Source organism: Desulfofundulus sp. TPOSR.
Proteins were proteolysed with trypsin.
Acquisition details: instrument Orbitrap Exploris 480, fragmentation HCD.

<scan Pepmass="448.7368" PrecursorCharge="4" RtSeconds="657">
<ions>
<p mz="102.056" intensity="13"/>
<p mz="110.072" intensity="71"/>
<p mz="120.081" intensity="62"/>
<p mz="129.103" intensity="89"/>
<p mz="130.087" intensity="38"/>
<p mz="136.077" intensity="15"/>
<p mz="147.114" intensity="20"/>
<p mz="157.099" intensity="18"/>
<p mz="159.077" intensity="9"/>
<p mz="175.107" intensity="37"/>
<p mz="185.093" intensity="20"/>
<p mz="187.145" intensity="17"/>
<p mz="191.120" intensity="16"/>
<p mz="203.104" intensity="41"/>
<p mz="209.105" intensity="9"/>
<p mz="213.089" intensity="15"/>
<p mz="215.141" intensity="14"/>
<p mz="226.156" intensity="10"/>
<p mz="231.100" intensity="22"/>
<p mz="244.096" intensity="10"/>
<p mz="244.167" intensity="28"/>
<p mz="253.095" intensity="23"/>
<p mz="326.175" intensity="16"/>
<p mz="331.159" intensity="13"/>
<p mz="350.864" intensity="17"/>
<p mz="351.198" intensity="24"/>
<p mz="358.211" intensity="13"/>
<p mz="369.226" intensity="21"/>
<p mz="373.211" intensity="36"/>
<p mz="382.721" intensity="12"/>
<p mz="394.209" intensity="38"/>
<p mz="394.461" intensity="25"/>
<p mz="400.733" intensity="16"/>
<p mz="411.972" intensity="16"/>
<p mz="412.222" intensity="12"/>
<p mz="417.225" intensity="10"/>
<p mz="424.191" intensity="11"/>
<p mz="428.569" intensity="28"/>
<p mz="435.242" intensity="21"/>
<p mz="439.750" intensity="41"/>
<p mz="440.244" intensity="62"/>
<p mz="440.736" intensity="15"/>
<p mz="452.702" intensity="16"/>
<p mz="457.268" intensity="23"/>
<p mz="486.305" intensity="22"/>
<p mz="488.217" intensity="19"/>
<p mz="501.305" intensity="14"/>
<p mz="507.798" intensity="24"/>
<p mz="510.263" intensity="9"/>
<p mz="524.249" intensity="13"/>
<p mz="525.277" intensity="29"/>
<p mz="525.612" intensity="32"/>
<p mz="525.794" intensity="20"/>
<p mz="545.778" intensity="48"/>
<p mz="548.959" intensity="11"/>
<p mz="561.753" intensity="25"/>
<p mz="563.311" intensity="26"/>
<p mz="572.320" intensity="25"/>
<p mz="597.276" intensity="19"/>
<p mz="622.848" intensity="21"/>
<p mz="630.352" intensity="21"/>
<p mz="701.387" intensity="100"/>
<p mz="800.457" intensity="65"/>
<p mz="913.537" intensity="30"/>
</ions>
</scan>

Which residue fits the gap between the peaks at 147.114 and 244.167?
Observed difference: 97.053. Matching residue: proline (P). Residue mass: 97.053.

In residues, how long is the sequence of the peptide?
It has 17 residues.

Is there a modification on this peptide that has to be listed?
No, none to report.

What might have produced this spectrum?
FAHESGIHADGALKNPK
P(correct): 99%

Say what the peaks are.
147.114	y1
244.167	y2
358.211	y3
486.305	y4
457.268	y9(2+)
525.794	y10(2+)
350.864	y10(3+)
525.277	y15(3+)
394.209	y15(4+)
548.959	y16(3+)
411.972	y16(4+)
561.753	b11(2+)
597.276	b12(2+)
129.103	y1-H2O
130.087	y1-NH3
226.156	y2-H2O
524.249	b10-H2O(2+)
191.120	a2
244.096	int ADG
102.056	imm. E
110.072	imm. H
120.081	imm. F
394.461	y15(4+) 13C
412.222	y16(4+) 13C
525.612	y15(3+) 13C